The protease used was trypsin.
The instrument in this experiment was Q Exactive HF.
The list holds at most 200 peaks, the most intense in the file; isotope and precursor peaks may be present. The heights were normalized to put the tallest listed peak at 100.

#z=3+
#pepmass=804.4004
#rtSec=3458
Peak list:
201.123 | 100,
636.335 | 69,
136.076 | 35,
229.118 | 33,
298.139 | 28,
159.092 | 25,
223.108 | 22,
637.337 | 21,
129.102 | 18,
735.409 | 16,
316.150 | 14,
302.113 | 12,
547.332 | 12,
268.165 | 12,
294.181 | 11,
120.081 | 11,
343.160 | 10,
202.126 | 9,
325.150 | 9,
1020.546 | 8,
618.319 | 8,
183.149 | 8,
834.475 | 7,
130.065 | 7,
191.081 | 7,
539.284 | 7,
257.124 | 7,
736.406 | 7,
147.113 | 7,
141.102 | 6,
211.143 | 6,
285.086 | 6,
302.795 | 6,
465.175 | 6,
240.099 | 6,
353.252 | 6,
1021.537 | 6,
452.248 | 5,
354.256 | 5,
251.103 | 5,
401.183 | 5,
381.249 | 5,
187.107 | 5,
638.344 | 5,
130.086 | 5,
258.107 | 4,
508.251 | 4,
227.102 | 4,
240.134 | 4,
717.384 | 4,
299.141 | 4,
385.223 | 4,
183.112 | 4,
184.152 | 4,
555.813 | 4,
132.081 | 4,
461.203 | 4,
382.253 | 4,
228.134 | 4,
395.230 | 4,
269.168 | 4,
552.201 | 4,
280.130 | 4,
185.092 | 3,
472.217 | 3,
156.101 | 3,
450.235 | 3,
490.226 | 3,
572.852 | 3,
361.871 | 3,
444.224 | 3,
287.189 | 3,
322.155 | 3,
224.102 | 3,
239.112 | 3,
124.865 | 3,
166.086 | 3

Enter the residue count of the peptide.
The peptide has 20 residues.

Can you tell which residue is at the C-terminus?
Residue: lysine (K).

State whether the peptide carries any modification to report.
Negative.

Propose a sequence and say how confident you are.
DLSYWDVQQQKWVVPSGTFK [90%]

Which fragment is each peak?
120.081: imm(F)
129.102: y1-H2O
130.086: y1-NH3
136.076: imm(Y)
147.113: y1
159.092: imm(W)
185.092: PS internal
201.123: a2
202.126: a2 iso1
223.108: SY-CO internal
228.134: VQ internal
229.118: b2
251.103: SY internal
257.124: QQ internal
294.181: y2
298.139: b3-H2O
299.141: b3-H2O iso1
302.113: WD internal
316.150: b3
343.160: DVQ internal
385.223: WVV internal
395.230: y3
401.183: WDV internal
452.248: y4
461.203: b4-H2O
465.175: YWD internal
490.226: PSGTF internal
539.284: y5
618.319: y6-H2O
636.335: y6
637.337: y6 iso1
638.344: y6 iso2
717.384: y7-H2O
735.409: y7
736.406: y7 iso1
834.475: y8
1020.546: y9